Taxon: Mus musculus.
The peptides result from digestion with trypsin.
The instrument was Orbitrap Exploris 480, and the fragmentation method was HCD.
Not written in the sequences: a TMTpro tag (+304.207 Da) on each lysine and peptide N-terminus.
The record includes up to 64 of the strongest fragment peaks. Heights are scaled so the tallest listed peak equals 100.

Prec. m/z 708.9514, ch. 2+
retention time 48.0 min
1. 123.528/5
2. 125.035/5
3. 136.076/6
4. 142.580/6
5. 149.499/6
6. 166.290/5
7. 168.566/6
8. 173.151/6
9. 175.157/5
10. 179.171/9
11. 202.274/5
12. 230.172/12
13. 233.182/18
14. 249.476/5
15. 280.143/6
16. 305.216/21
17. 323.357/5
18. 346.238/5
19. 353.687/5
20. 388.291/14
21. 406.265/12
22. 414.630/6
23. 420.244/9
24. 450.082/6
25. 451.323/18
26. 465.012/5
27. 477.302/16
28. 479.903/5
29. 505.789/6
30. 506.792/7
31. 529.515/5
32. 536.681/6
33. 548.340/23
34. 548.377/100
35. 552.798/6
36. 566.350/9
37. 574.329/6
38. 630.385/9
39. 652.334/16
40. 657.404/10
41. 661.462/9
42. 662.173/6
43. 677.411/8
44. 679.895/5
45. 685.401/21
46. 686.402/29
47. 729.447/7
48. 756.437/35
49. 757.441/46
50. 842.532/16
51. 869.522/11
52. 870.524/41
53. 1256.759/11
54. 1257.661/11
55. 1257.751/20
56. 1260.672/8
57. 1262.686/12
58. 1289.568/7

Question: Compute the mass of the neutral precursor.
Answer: It comes to 1415.888 Da, via (m/z − 1.00728) × 2.

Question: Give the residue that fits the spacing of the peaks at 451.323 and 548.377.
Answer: Measured gap 97.054 versus residue mass 97.053: a match to proline (P).

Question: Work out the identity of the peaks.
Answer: 280.143 AAH internal | 305.216 whole tag | 406.265 b(1) | 451.323 y(1) | 477.302 b(2) | 548.340 b(3) | 548.377 y(2) | 657.404 a(4) | 661.462 y(3) | 685.401 b(4) | 756.437 b(5) | 869.522 b(6)

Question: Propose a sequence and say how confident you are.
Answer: TAAHAIPK
Assignment confidence: secure, 99%

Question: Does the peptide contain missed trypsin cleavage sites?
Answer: Missed sites: 0.

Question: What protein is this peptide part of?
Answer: AP-3 complex subunit beta-2 (Ap3b2, Q9JME5), residues 164 to 171.

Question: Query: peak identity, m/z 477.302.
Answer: The signal at m/z 477.302 is annotated b(2): the first 2 residues (TA), charge 1+.